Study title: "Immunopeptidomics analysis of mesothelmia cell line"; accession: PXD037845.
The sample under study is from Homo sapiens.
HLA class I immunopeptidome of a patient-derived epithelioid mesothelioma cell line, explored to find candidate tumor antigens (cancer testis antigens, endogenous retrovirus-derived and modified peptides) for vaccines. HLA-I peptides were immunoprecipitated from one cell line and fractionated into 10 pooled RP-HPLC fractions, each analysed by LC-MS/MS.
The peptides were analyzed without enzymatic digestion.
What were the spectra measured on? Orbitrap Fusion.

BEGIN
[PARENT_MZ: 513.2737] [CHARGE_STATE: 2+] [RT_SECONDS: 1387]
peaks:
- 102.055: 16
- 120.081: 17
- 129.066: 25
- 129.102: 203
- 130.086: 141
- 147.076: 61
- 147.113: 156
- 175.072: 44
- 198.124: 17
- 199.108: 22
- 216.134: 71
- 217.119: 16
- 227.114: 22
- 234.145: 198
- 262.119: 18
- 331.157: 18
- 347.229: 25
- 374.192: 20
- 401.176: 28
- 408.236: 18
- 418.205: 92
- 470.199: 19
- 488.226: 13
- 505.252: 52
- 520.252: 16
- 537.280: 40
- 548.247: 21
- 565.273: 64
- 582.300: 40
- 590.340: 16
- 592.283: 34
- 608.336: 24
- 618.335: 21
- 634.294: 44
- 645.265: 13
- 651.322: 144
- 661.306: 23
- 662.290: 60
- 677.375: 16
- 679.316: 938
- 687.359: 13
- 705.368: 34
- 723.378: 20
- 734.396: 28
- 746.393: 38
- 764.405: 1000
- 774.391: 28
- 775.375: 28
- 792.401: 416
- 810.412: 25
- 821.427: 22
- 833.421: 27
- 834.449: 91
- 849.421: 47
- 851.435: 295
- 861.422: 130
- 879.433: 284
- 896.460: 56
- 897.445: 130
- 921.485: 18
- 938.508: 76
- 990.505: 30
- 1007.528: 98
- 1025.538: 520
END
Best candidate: SSSRFNLSK
Match probability: 99%
Error: +2.6 ppm | Backbone bonds with an ion: 7 of 8 | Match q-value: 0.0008 | Taxon: Homo sapiens | Order not shown by the fragments: S3-R4
Peak annotations: F immonium 120.081, y1-H2O 129.102, y1-NH3 130.086, a2 147.076, y1 147.113, b2 175.072, y2-H2O 216.134, y2-NH3 217.119, y2 234.145, internal-FN 262.119, b6-H2O 2+ 331.157, y3 347.229, b4-NH3 401.176, b4 418.205, internal-SRFN 505.252, a5 537.280, b5-NH3 548.247, b5 565.273, y5 608.336, a6 651.322, b6-H2O 661.306, b6-NH3 662.290, b6 679.316, a7 764.405, b7-H2O 774.391, b7-NH3 775.375, b7 792.401, y7-NH3 834.449, a8 851.435, b8-H2O 861.422, b8 879.433, y8-NH3 921.485, y8 938.508, precursor 1025.538